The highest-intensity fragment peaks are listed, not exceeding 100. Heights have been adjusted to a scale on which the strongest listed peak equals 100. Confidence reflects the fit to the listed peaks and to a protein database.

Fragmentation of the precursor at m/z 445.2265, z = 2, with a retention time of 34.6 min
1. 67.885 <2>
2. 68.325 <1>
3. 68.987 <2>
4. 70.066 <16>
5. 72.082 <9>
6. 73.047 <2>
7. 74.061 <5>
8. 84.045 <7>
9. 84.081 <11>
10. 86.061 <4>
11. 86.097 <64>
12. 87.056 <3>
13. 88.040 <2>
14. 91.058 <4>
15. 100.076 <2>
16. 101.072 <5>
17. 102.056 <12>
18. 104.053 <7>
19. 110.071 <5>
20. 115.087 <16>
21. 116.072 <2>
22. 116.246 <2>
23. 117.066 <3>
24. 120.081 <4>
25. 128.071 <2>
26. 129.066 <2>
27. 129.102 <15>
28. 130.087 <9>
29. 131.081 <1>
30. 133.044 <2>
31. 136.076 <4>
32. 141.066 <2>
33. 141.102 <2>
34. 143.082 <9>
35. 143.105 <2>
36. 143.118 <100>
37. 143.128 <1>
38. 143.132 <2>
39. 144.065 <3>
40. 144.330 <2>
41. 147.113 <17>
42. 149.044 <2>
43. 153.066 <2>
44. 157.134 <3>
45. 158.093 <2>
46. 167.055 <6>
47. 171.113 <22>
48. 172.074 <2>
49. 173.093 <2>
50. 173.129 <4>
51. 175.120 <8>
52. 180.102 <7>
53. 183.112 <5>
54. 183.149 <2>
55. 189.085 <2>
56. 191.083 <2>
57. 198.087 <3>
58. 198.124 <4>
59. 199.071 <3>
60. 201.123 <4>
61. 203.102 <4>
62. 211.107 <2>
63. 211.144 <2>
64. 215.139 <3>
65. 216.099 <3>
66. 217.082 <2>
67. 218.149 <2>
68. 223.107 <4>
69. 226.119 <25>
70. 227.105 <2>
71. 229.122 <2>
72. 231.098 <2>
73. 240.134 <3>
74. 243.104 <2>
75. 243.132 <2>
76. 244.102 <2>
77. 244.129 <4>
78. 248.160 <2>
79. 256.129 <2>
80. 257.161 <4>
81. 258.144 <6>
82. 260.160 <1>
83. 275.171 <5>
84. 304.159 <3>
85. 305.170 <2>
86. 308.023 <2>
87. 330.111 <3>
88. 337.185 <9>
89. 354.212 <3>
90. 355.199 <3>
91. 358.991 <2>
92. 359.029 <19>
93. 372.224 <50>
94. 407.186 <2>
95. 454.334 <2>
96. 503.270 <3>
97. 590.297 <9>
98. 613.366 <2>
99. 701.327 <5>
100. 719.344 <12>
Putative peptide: GLESMPQK
Reliability: near certain
Close rivals: nothing close
PTMs: none; Elemental formula: C37H64N10O13S; Monoisotopic mass: 888.4375 Da; Bonds covered: 6 of 7; Protein match: NADH dehydrogenase [ubiquinone] 1 beta subcomplex subunit 6 (ndub-6, Q23597); Location: 153-160; Species: Caenorhabditis elegans; Neutral mass: 888.438 Da
Fragment matches: 147.113: y1 +K; 275.171: y2 +Q; 372.224: y3 +P; 503.270: y4 +M; 590.297: y5 +S; 719.344: y6 +E; 171.113: b2 +GL; 129.102: y1-H2O; 130.087: y1-NH3; 257.161: y2-H2O; 258.144: y2-NH3; 354.212: y3-H2O; 355.199: y3-NH3; 701.327: y6-H2O; 143.118: a2; 198.124: internal PQ-CO; 199.071: internal ES-H2O; 217.082: internal ES; 226.119: internal PQ; 70.066: immonium P; 84.045: immonium E-H2O; 84.081: immonium K-NH3; 86.097: immonium L/I; 101.072: immonium Q; 102.056: immonium E; 104.053: immonium M

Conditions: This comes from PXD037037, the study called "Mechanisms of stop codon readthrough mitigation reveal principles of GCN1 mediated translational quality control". Organisms in this study: Caenorhabditis elegans and Homo sapiens. enzyme=trypsin. Tandem mass spectra were obtained on Q Exactive HF by means of HCD fragmentation.